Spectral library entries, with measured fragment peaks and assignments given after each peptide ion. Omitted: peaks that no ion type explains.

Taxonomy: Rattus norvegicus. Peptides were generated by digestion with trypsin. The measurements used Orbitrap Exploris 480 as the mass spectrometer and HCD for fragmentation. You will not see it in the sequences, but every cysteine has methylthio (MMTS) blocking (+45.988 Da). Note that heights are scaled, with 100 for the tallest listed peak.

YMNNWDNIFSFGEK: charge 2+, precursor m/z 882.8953
120.08	36	imm(F)
129.10	26	y1-H2O
130.09	15	y1-NH3
136.08	93	imm(Y)
147.11	33	y1
159.09	24	imm(W)
229.09	15	internal NN
246.09	9	internal MN
267.12	87	a2
295.11	28	b2
301.13	7	internal NW
333.18	33	y3
409.15	17	b3
415.18	7	internal NNW
480.25	28	y4
523.20	14	b4
567.28	53	y5
709.28	8	b5
714.35	75	y6
727.32	13	y12-NH3 2+
827.44	22	y7
874.37	29	precursor-NH3 2+
941.47	40	y8
1038.50	7	y9-H2O
1056.50	100	y9
1242.58	61	y10
1356.62	34	y11
1453.65	15	y12-NH3
1470.66	40	y12
Confidence in the match: 99%

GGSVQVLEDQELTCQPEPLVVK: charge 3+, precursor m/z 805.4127
129.10	24	y1-H2O
130.09	17	y1-NH3
147.11	45	y1
202.08	12	b3
246.18	15	y2
283.14	14	b4-H2O
301.15	9	b4
310.21	11	internal PLV
342.20	11	internal VLE
391.24	20	y7 2+
528.28	17	b6
536.31	9	internal PEPLV
555.39	33	y5
641.37	11	b7
770.39	12	b8
781.48	100	y7
993.52	9	y17 2+
1058.54	29	y9
1124.54	11	b11-H2O
1142.55	22	b11
1159.58	25	y10
1238.59	15	b12-NH3
Confidence in the match: 90%